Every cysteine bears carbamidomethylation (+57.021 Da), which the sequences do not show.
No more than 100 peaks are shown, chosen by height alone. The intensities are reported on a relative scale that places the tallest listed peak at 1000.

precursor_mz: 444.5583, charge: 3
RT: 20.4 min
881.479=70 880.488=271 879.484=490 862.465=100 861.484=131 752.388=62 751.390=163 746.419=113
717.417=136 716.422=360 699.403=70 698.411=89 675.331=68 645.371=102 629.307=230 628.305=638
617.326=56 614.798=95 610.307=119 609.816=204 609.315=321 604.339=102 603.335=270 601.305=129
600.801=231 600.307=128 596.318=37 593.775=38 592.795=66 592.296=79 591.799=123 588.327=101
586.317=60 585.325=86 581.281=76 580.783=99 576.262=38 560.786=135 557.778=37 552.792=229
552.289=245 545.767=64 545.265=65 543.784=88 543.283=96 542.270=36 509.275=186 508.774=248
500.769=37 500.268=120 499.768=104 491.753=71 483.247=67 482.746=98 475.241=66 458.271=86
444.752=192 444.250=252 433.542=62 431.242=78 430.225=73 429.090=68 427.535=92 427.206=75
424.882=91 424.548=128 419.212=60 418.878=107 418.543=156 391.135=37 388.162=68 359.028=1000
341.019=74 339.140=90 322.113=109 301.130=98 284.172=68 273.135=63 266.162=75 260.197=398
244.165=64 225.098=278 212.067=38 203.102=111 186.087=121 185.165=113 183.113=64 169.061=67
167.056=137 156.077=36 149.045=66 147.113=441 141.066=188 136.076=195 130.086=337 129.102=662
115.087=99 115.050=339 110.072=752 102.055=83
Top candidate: (+43.01)-ANSHYLYRHK
P(correct): 0.99
PTMs: carbamylation on the N-terminus
Mass error: +0.0 ppm
Source protein: Zinc finger protein 644 (ZNF644, Q9H582)
Neutral mass: 1330.653 Da
Residues the ladder does not order: Y7-R8
Interpreted peaks: 110.072 = immonium H; 115.050 = b1+; 129.102 = y1-H2O+; 130.086 = y1-NH3+; 136.076 = immonium Y; 147.113 = y1+; 212.067 = b2-NH3+; 266.162 = y2-H2O+; 284.172 = y2+; 339.140 = NSH internal; 388.162 = SHY internal; 500.268 = y7-NH3++; 500.769 = y7-NH3++ isotope; 508.774 = y7++; 509.275 = y7++ isotope; 543.283 = y8-H2O++; 543.784 = y8-H2O++ isotope; 552.289 = y8++; 552.792 = y8++ isotope; 585.325 = y4-H2O+; 586.317 = y4-NH3+; 596.318 = YLYR internal; 600.307 = y9-H2O++; 600.801 = y9-NH3++; 601.305 = y9-NH3++ isotope; 603.335 = y4+; 604.339 = y4+ isotope; 609.315 = y9++; 609.816 = y9++ isotope; 699.403 = y5-NH3+; 716.422 = y5+; 862.465 = y6-NH3+; 879.484 = y6+; 880.488 = y6+ isotope

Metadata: The sample comes from Homo sapiens. Experimental condition: strain: U2OS; treatment: hydroxyurea; time: 2 h; extract: His10-SUMO-2 conjugate purification (denaturing). The protease used was trypsin. Fragmentation mode: HCD.